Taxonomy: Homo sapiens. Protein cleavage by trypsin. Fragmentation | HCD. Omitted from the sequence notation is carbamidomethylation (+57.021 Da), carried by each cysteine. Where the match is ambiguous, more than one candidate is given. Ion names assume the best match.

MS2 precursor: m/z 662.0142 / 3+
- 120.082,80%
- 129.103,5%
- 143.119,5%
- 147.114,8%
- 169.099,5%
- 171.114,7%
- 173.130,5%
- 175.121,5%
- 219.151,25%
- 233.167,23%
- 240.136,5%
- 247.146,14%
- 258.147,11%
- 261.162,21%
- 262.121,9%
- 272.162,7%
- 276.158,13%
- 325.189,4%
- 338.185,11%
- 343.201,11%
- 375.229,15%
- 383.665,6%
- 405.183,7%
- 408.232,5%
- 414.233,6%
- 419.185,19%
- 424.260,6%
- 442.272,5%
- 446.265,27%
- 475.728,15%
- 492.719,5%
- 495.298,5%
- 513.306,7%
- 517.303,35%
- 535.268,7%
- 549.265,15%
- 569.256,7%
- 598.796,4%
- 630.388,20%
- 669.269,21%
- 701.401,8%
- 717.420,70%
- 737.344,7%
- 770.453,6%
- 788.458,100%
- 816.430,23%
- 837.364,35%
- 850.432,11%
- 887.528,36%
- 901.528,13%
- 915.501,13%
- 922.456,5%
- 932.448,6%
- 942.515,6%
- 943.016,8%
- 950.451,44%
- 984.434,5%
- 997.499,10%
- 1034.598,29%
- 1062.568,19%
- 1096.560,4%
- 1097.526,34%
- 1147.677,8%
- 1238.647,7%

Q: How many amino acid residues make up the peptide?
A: Number of residues: 18.

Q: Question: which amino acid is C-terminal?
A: K, lysine.

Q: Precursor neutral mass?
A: In daltons, 1983.021, from (m/z − 1.00728) × 3.

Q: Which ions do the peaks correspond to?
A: [(788.46, "y8"), (120.08, "immonium F"), (717.42, "y7"), (950.45, "b8"), (887.53, "y9"), (517.30, "y5"), (837.36, "b7"), (1097.53, "b9"), (1034.60, "y10"), (446.27, "y4"), (219.15, "int. FV-28"), (233.17, "int. IF-28"), (261.16, "int. IF"), (669.27, "b5"), (630.39, "y6"), (419.19, "b7^2+"), (375.23, "y3"), (475.73, "b8^2+"), (549.27, "b9^2+"), (247.15, "int. FV"), (276.16, "y2"), (343.20, "int. ASLA"), (258.15, "y2-18"), (147.11, "y1"), (1147.68, "y11"), (171.11, "int. VA"), (272.16, "int. ASL"), (770.45, "y8-18"), (383.67, "b6^2+"), (932.45, "b8-18"), (143.12, "int. VA-28"), (922.46, "a8"), (129.10, "y1-18"), (169.10, "int. PA"), (598.80, "b10^2+")]

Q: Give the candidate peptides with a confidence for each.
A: (carb)-TVHCQPAIFVASLAAVEK
ID confidence: 0.90

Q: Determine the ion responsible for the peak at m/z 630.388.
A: Assignment for m/z 630.388: y6, i.e. the last 6 residues (LAAVEK), charge 1+.

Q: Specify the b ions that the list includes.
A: b5, b6, b7, b8, b9 and b10.

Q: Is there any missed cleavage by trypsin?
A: No missed sites.

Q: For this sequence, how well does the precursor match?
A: Referenced to the computed m/z of 662.0155, the error is -2.0 ppm.